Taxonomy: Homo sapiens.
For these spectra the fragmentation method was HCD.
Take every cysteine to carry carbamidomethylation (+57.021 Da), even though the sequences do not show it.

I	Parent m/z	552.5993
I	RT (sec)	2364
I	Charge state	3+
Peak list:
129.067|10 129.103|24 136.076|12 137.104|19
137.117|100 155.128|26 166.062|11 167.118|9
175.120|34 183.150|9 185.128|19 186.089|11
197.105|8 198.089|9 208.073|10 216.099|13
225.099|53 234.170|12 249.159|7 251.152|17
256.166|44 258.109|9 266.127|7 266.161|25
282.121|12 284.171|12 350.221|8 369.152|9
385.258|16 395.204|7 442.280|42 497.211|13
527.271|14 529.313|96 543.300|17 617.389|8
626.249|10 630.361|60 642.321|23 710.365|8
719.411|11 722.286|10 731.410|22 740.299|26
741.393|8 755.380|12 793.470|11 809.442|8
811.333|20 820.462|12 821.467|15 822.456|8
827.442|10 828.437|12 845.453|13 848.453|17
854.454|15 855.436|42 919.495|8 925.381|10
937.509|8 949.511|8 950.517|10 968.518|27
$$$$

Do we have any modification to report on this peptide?
No reportable modification.

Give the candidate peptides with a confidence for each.
SHGSQEGGANTTSGPIR
How sure: confident

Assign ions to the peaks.
* 175.120 = y_1 +R
* 385.258 = y_3 +PI
* 442.280 = y_4 +G
* 529.313 = y_5 +S
* 630.361 = y_6 +T
* 731.410 = y_7 +T
* 845.453 = y_8 +N
* 225.099 = b_2 +SH
* 282.121 = b_3 +G
* 369.152 = b_4 +S
* 497.211 = b_5 +Q
* 740.299 = b_8 +EGG
* 811.333 = b_9 +A
* 925.381 = b_10 +N
* 827.442 = y_8-H2O
* 722.286 = b_8-H2O
* 197.105 = a_2
* 186.089 = int GGA

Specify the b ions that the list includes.
b2, b3, b4, b5, b8, b9 and b10.

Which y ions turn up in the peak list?
y1, y3, y4, y5, y6, y7 and y8.

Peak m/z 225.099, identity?
m/z 225.099 is due to b_2, that is, the first 2 residues (SH), charge 1+.